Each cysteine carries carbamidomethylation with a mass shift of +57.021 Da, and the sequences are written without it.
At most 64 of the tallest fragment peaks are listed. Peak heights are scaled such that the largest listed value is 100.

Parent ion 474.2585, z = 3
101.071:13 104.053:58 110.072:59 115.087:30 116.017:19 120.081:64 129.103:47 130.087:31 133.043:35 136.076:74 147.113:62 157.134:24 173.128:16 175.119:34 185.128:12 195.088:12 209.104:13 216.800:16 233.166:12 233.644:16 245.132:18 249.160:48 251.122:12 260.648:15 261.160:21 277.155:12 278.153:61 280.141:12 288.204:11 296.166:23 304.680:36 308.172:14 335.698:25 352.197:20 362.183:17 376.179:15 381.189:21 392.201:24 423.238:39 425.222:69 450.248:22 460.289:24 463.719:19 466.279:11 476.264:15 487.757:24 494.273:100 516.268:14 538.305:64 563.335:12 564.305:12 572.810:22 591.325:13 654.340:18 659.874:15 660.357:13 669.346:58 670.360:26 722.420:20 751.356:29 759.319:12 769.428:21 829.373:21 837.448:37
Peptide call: LYLGHN(deam)YVTAIR
Certainty: very strong
Lower-ranked matches: -
Elemental formula: C66H101N17O18
Calculated mass: 1419.7510 Da
Precursor mass error: +1.8 ppm
Share of listed intensity explained: 23%
Backbone bonds with an ion: 9 of 11
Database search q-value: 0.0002
Protein's organism: Mus musculus
Precursor neutral mass: 1419.754 Da
Peaks accounted for: 136.076 imm Y, 110.072 imm H, 249.160 a2, 837.448 y7, 175.119 y1, 460.289 y4, 487.757 y8^2, 572.810 y10^2, 722.420 y6, 654.340 y11^2, 308.172 internal-LGH, 516.268 y9^2, 277.155 b2, 288.204 y2

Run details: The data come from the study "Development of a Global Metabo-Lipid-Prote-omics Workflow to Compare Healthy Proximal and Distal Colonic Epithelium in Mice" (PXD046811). The sample derives from Mus musculus. Experimental condition: genotype: wild type; health: healthy. Digestion of the proteins employed trypsin. Tandem mass spectra were obtained on Q Exactive HF-X by means of HCD fragmentation.